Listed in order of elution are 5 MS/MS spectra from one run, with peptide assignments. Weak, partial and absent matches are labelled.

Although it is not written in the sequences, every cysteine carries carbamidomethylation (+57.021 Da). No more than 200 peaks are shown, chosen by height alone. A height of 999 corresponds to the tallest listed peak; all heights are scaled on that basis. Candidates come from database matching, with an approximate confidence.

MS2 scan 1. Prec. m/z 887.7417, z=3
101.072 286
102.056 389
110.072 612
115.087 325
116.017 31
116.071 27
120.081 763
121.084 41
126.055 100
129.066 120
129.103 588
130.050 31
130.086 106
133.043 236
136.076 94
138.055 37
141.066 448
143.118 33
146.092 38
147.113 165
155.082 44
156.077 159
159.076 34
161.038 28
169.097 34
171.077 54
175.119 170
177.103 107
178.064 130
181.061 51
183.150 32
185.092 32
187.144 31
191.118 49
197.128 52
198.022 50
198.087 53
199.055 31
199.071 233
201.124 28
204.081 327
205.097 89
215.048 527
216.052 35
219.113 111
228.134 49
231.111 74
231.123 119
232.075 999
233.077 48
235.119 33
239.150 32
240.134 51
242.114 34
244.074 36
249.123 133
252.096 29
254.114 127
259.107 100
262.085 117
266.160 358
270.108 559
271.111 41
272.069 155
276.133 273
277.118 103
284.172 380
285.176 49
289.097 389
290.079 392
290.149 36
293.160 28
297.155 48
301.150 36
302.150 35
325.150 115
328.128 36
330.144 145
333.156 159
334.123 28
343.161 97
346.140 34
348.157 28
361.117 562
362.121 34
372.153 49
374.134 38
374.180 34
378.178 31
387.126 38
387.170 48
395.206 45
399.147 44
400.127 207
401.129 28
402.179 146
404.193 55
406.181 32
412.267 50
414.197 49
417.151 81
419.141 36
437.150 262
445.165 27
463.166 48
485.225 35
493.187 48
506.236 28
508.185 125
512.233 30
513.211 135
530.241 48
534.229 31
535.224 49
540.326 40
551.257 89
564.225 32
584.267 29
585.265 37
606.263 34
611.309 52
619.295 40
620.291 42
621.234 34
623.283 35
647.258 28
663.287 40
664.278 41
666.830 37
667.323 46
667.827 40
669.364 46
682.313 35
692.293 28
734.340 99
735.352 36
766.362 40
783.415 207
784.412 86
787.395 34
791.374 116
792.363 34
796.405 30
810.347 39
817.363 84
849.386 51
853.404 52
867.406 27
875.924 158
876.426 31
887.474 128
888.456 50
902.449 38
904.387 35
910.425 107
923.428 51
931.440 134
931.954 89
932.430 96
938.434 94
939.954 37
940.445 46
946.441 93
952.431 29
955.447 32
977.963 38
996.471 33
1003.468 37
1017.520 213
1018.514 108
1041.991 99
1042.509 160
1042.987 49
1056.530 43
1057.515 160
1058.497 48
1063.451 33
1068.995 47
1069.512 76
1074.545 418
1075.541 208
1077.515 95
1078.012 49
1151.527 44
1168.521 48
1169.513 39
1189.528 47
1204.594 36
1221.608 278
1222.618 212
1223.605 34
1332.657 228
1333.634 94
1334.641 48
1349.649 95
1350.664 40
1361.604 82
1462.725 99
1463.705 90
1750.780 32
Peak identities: y1+ (147.113), y2+ (284.172), y3+ (412.267), y4+ (540.326), y5+ (669.364), y6+ (783.415), y8+ (1017.520), y9+ (1074.545), y10+ (1221.608), y10++ (611.309), y14++ (875.924), y15++ (939.954), y17++ (1041.991), y18++ (1077.515), b2+ (232.075), b3+ (361.117), b4+ (508.185), b20++ (1189.528), y1-H2O+ (129.103), y1-NH3+ (130.086), y2-H2O+ (266.160), y7-H2O+ (902.449), y9-H2O+ (1056.530), y9-NH3+ (1057.515), y10-NH3+ (1204.594), y11-NH3+ (1332.657), y11-NH3++ (666.830), y13-NH3++ (787.395), y14-NH3++ (867.406), y15-NH3++ (931.440), y18-NH3++ (1068.995), a2+ (204.081), int FAG (276.133), int FGP (302.150), int EFA-H2O (330.144), int GFQ (333.156), int EFA (348.157), int NEQ (372.153), int CQI (402.179), int AGFQ (404.193), int GPHN (406.181), int CEF-H2O (419.141), int CEF (437.150), int GFQC (493.187), int QCQI (530.241), int FQCQ (564.225), int PHNEQ (606.263), immonium Q (101.072), immonium E (102.056), immonium H (110.072), immonium F (120.081), immonium C(cam) (133.043), immonium F isotope (121.084), b2+ isotope (233.077), y2+ isotope (285.176), b3+ isotope (362.121), y6+ isotope (784.412), y14++ isotope (876.426), y9+ isotope (1075.541), y18++ isotope (1078.012), y10+ isotope (1222.618)
ID: ACEFAGFQCQIQFGPHNEQKHK 99%
Bond coverage: 15 of 21
Source protein: Talin-1 (TLN1, Q9Y490)
Observed mass: 2660.203 Da

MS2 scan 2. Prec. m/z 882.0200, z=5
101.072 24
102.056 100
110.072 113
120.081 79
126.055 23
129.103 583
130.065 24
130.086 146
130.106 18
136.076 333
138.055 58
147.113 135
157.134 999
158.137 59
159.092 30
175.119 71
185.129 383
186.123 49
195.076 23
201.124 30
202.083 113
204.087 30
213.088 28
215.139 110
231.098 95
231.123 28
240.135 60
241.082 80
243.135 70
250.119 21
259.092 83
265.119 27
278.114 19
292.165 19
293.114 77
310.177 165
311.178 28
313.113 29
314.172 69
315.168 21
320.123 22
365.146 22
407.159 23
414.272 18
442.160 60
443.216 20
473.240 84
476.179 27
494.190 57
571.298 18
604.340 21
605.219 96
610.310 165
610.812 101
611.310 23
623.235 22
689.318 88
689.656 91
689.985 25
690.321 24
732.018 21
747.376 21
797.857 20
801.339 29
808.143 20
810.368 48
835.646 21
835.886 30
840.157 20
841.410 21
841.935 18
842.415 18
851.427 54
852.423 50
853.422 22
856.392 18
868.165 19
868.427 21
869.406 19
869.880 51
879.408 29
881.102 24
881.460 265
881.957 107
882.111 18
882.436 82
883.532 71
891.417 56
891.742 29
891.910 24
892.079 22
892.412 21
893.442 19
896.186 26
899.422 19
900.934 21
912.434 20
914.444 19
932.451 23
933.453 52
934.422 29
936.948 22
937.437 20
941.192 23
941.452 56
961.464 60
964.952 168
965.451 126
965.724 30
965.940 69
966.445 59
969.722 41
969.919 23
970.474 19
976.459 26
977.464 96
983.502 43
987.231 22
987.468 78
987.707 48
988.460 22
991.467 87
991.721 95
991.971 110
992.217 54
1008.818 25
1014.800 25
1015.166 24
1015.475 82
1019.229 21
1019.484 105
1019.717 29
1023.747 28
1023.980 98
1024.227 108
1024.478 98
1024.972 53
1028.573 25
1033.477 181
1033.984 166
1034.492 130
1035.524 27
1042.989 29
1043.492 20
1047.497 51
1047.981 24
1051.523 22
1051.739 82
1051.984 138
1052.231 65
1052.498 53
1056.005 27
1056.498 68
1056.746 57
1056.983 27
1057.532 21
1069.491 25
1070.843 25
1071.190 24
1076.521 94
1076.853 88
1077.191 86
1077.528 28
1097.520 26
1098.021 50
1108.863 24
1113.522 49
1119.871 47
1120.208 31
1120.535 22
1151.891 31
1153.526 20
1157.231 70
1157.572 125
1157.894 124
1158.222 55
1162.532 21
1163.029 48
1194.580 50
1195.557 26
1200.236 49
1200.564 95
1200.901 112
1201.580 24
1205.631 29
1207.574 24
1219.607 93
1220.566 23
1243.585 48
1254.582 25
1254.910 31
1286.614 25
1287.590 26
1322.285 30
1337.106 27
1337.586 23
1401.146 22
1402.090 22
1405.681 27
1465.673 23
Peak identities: y1+ (147.113), y2+ (310.177), y3+ (473.240), y6+ (851.427), y9+ (1219.607), y9++ (610.310), y11+ (1405.681), y13++ (835.886), y14++ (879.408), y16++ (964.952), y17++ (1033.477), y17+++ (689.318), y18++ (1097.520), y18+++ (732.018), y20++ (1243.585), y21+++ (891.417), y22++ (1401.146), y22+++ (934.422), y24+++ (1014.800), y25+++ (1057.532), y26+++ (1076.521), y28+++ (1157.231), y29+++ (1200.236), y30+++ (1254.582), b2+ (185.129), b3+ (314.172), b4+ (443.216), y1-H2O+ (129.103), y1-NH3+ (130.086), y2-H2O+ (292.165), y19-NH3++ (1153.526), b18-H2O++ (1098.021), b19-NH3++ (1162.532), a2+ (157.134), int GK (186.123), int NS (202.083), int LE-CO (215.139), int EE-CO (231.098), int EE-H2O (241.082), int LE (243.135), int EE (259.092), int YE-CO (265.119), int YE (293.114), int EGK (315.168), int PRDYSK (747.376), immonium Q (101.072), immonium E (102.056), immonium H (110.072), immonium Y (136.076), immonium W (159.092), y1-H2O+ isotope (130.106), a2+ isotope (158.137), y2+ isotope (311.178), y9++ isotope (610.812), y9++ 2nd isotope (611.310), y17+++ isotope (689.656), y17+++ 2nd isotope (689.985), y17+++ 3rd isotope (690.321), y6+ isotope (852.423), y6+ 2nd isotope (853.422), y16++ isotope (965.451), y17++ isotope (1033.984), y17++ 2nd isotope (1034.492), y26+++ isotope (1076.853), y26+++ 2nd isotope (1077.191), y26+++ 3rd isotope (1077.528), y28+++ isotope (1157.572), b19-NH3++ isotope (1163.029), y29+++ isotope (1200.564), y29+++ 2nd isotope (1200.901), y30+++ isotope (1254.910)
ID: ALEESN[+0.9840]YELEGKIKEWYEKHGNSHQGEPRDYSKYYK 60%; ALEESNYELEGKIKEWYEKHGNSHQGEPRDYSKYYK via the M+1 peak 40%
Source protein: Keratin, type I cytoskeletal 10 (KRT10, P13645)
Observed mass: 4405.064 Da

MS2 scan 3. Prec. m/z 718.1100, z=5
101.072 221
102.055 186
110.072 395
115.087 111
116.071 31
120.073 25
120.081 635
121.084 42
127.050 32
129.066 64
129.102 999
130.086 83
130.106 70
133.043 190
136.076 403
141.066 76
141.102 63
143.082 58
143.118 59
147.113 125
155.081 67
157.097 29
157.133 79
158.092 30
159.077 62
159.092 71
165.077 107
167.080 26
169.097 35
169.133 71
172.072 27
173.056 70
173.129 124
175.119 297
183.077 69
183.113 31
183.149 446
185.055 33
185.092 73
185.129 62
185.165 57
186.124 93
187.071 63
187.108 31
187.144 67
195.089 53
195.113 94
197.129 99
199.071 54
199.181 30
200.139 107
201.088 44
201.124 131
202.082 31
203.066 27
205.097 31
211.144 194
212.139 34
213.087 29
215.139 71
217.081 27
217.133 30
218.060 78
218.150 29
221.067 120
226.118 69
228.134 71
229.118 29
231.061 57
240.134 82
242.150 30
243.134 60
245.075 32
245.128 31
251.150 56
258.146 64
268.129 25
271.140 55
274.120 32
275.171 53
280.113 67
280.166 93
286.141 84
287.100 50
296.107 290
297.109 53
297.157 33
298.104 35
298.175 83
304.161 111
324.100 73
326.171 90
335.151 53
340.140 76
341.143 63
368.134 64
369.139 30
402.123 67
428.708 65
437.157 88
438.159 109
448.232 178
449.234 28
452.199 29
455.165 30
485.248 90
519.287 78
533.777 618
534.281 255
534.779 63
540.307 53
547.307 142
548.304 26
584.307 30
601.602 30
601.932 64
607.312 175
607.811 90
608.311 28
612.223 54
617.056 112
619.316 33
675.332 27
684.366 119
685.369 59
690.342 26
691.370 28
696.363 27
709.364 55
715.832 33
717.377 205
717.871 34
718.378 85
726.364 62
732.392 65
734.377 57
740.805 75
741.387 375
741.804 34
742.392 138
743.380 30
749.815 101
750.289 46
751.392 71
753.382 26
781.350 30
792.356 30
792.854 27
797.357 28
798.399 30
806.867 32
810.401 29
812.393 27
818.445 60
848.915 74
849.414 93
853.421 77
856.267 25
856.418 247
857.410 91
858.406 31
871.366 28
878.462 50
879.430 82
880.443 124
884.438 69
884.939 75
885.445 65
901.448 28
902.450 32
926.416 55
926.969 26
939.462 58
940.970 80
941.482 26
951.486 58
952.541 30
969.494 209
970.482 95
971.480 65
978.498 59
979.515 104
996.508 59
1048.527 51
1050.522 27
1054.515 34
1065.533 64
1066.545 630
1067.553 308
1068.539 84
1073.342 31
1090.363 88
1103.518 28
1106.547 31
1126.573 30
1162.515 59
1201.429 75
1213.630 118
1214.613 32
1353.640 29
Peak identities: y1+ (175.119), y2+ (335.151), y3+ (448.232), y4+ (547.307), y5+ (684.366), y6+ (741.387), y7+ (856.418), y7++ (428.708), y7+++ (286.141), y8+ (969.494), y8++ (485.248), y9+ (1066.545), y9++ (533.777), y10+ (1213.630), y10++ (607.312), y12++ (715.832), b2+ (324.100), b3+ (452.199), b4+ (612.223), b8+ (1073.342), b9+ (1201.429), b12++ (749.815), y1-NH3+ (158.092), y8-H2O+ (951.486), y9-H2O+ (1048.527), b4-NH3++ (298.104), b12-H2O++ (740.805), b13-H2O++ (797.357), a1+ (133.043), a2+ (296.107), int AD-CO (159.077), int N[+0.9840]G (173.056), int LS-CO (173.129), int EA-H2O (183.077), int LS-H2O (183.113), int PL-CO (183.149), int GK (186.124), int AD (187.071), int GH (195.089), int EA (201.088), int LS (201.124), int DD-CO (203.066), int PL (211.144), int IE-CO (215.139), int ED-CO (217.081), int FP-CO (217.133), int CG (218.060), int LD (229.118), int DD (231.061), int IE (243.134), int ED (245.075), int FP (245.128), int LC (274.120), int PLS-H2O (280.166), int PLS (298.175), int PLD (326.171), int PLDGHV (619.316), immonium E (102.055), immonium H (110.072), immonium F (120.081), immonium Y (136.076), immonium F isotope (121.084), a2+ isotope (297.109), y3+ isotope (449.234), y9++ isotope (534.281), y9++ 2nd isotope (534.779), y10++ isotope (607.811), y10++ 2nd isotope (608.311), y5+ isotope (685.369), y6+ isotope (742.392), y9+ isotope (1067.553)
ID: CYKCEDCGKPLSIEADDN[+0.9840]GCFPLDGHVLCR 85%; none of these 15%
Bond coverage: 17 of 29
Source protein: Zyxin (ZYX, Q15942)
Observed mass: 3585.514 Da

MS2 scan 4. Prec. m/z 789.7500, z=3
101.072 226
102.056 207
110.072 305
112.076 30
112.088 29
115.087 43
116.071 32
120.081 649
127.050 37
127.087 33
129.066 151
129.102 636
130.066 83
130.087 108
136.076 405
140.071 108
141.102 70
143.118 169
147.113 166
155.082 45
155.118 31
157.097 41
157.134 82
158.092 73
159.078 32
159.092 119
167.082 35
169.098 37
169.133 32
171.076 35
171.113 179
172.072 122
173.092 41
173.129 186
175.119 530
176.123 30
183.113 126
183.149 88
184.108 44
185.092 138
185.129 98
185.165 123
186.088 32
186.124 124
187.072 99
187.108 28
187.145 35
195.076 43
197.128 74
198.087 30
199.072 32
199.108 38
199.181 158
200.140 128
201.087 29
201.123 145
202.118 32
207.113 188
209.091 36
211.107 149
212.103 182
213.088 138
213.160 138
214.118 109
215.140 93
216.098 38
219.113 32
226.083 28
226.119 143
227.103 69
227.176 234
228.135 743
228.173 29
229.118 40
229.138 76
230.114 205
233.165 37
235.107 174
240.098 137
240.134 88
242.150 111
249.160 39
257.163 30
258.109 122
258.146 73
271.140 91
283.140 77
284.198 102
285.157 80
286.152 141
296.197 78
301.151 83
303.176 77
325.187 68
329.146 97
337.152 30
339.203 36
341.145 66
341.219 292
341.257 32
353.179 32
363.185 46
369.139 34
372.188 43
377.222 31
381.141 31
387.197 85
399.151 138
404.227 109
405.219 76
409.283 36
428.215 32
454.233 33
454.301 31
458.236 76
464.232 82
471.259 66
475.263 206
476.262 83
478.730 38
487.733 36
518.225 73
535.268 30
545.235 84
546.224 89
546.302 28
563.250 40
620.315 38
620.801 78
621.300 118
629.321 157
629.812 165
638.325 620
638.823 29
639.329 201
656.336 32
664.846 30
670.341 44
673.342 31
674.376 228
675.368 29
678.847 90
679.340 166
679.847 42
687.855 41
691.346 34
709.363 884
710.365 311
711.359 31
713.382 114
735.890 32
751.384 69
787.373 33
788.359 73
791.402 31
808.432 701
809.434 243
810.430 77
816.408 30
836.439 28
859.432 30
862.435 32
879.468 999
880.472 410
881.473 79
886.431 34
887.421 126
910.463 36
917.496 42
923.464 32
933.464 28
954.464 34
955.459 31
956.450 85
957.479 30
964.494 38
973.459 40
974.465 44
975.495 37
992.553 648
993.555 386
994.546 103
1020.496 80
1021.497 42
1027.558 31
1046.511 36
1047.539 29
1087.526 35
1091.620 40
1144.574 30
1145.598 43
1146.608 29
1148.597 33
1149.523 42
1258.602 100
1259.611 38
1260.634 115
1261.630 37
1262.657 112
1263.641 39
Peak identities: y1+ (175.119), y2+ (303.176), y3+ (404.227), y4+ (475.263), y5+ (638.325), y6+ (709.363), y7+ (808.432), y8+ (879.468), y9+ (992.553), y10+ (1091.620), y20+++ (713.382), b2+ (230.114), b5+ (563.250), b6+ (691.346), y1-NH3+ (158.092), y2-NH3+ (286.152), y3-NH3+ (387.197), y4-NH3+ (458.236), y5-H2O+ (620.315), y5-NH3+ (621.300), y7-NH3+ (791.402), y8-NH3+ (862.435), b2-H2O+ (212.103), b2-NH3+ (213.088), b3-H2O+ (341.145), b4-NH3+ (399.151), b5-H2O+ (545.235), b5-NH3+ (546.224), b7-H2O+ (787.373), b8-NH3+ (887.421), b9-NH3+ (974.465), b9-NH3++ (487.733), b11-NH3+ (1144.574), b12-H2O+ (1258.602), b12-H2O++ (629.812), b13-H2O++ (679.340), b14-H2O++ (735.890), a1+ (101.072), a2+ (202.118), int LG-CO (143.118), int AT-H2O (155.082), int LA-CO (157.134), int EG-CO (159.078), int VS-H2O (169.098), int LG (171.113), int AT (173.092), int SL-CO (173.129), int SL-H2O (183.113), int LA (185.129), int VL-CO (185.165), int NV-CO (186.124), int EG (187.072), int VS (187.108), int SL (201.123), int AY-CO (207.113), int VL (213.160), int NV (214.118), int AY (235.107), int SLG-H2O (240.134), int AVA (242.150), int SLG (258.146), int NVS-H2O (283.140), int VLA (284.198), int NVS (301.151), immonium E (102.056), immonium R-NH3 (112.088), immonium F (120.081), immonium Y (136.076), y1+ isotope (176.123), y4+ isotope (476.262), y5+ isotope (639.329), b13-H2O++ isotope (679.847), y6+ isotope (710.365), y7+ isotope (809.434), y8+ isotope (880.472), y8+ 2nd isotope (881.473), y9+ isotope (993.555), b12-H2O+ isotope (1259.611)
ID: QTEGFKNVSLGN[+0.9840]VLAVAYATQR 45%; QTEGFKN[+0.9840]VSLGNVLAVAYATQR 40%; none of these 15%
Positional isomers that this scan does not fully resolve.
Source protein: Dipeptidyl peptidase 3 (DPP3, Q9NY33)
Observed mass: 2366.228 Da

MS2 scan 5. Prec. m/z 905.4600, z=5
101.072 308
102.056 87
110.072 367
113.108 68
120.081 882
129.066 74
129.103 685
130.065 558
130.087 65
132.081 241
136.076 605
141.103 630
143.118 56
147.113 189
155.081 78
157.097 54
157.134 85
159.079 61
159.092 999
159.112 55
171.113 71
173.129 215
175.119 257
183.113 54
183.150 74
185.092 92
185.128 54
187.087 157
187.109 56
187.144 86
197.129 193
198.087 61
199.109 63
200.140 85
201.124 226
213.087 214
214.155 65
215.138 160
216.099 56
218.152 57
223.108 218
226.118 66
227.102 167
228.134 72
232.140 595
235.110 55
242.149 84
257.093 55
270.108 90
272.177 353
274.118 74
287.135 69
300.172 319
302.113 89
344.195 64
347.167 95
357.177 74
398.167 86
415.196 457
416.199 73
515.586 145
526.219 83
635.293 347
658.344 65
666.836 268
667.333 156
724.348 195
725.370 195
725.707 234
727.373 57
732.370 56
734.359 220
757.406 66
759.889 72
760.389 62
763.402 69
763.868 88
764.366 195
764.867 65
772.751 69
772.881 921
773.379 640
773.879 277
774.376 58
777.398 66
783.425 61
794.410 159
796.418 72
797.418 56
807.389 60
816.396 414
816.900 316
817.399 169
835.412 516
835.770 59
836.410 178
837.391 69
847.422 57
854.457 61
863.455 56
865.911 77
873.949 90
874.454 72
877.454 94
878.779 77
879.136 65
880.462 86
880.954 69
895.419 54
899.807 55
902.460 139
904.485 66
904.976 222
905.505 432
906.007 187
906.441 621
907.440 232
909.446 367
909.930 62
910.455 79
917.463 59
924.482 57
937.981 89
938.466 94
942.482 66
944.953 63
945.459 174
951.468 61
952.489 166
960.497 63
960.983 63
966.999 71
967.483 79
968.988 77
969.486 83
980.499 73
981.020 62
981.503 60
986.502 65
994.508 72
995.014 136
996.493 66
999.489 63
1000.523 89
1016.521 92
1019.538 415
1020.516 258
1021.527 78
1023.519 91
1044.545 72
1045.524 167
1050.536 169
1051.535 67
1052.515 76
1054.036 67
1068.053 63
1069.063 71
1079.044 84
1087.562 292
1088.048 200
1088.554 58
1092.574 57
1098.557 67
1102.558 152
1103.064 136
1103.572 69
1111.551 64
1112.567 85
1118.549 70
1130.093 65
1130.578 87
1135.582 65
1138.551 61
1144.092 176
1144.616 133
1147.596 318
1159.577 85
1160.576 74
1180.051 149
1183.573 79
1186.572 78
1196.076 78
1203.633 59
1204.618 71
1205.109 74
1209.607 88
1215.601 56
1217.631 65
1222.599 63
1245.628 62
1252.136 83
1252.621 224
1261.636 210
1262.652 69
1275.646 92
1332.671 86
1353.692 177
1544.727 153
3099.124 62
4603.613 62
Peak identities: y1+ (175.119), y2+ (232.140), y3+ (347.167), y4+++ (159.092), y5+ (635.293), y6+ (734.359), y7+ (835.412), y9+ (1019.538), y10+ (1147.596), y11+ (1275.646), y12+ (1332.671), y12++ (666.836), y13++ (724.348), y14+ (1544.727), y14++ (772.881), y14+++ (515.586), y15++ (816.396), y16++ (909.446), y17++ (944.953), y20++ (1118.549), y28+++ (1052.515), b2+ (300.172), b3+ (415.196), b6+ (727.373), b18++ (1023.519), b19++ (1087.562), b19+++ (725.370), b20++ (1144.092), b21++ (1217.631), b24+++ (902.460), y10-NH3+ (1130.578), y14-H2O++ (763.868), y14-NH3++ (764.366), y15-H2O++ (807.389), b11-NH3+ (1222.599), b14-NH3++ (796.418), b19-NH3++ (1079.044), b20-NH3++ (1135.582), b22-H2O++ (1252.136), b22-NH3++ (1252.621), a2+ (272.177), int AG (129.066), int SP-CO (157.097), int LA-CO (157.134), int SL-CO (173.129), int SL-H2O (183.113), int SP (185.092), int LA (185.128), int SL (201.124), int PD (213.087), int LQ-CO (214.155), int FS (235.110), int LQ (242.149), int PDG (270.108), int WS (274.118), int WD (302.113), int DLQ (357.177), int PDGQ (398.167), immonium Q (101.072), immonium H (110.072), immonium F (120.081), b3+ isotope (416.199), y12++ isotope (667.333), b19+++ isotope (725.707), y14-NH3++ isotope (764.867), y14++ isotope (773.379), y14++ 2nd isotope (773.879), y14++ 3rd isotope (774.376), y15++ isotope (816.900), y15++ 2nd isotope (817.399), y7+ isotope (836.410), y17++ isotope (945.459)
ID: IWDLQAGADRLKLQGHQDQIFSLAWSPDGQQLATVCKDGR via the M+1 peak 80%; none of these 20%
Observed mass: 4522.264 Da (M+1 peak)

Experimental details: In terms of species, the sample is from Homo sapiens. Sample details: material: peripheral blood mononuclear cells; treatment: inflammatory stimulation; extract: cytoplasmic protein fraction; method: Q Exactive, shotgun LC-MS/MS. Peptides were generated by digestion with trypsin. Fragmentation: HCD.